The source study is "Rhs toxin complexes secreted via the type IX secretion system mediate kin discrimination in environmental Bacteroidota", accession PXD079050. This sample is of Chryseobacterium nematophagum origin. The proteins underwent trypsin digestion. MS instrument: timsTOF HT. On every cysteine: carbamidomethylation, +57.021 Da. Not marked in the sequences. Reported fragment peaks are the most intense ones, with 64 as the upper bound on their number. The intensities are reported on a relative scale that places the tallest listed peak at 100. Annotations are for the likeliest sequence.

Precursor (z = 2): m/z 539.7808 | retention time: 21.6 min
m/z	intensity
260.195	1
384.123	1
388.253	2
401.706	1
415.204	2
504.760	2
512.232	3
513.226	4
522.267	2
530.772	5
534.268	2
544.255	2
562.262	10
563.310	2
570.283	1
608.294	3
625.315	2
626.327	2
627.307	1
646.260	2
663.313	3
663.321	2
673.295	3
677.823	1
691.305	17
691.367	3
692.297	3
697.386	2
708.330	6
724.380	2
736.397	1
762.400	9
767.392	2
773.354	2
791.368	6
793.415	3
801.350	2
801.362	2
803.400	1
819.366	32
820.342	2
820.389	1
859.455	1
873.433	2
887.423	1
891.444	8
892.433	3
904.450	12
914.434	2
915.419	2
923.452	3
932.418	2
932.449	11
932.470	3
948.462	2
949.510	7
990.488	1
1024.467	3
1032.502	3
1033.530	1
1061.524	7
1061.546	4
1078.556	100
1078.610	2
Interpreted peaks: y2 260.195, y3 388.253, b3-H2O 415.204, p-H2O(2+) 530.772, a4 534.268, b4-H2O 544.255, b4 562.262, a5 663.313, b5-H2O 673.295, b5 691.305, a6 791.368, y6 793.415, b6-H2O 801.350, b6 819.366, a7 904.450, b7-H2O 914.434, b7-NH3 915.419, b7 932.449, y7 949.510, p 1078.556
Assignment: ERFEEQLK, near certain
Modifications: none
Theoretical neutral mass: 1077.5455 Da
Share of listed intensity explained: 66%
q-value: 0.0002
Source protein: Lysine--tRNA ligase (lysS, A0A3M7L707)
Protein positions: 430-437
Organism: Chryseobacterium nematophagum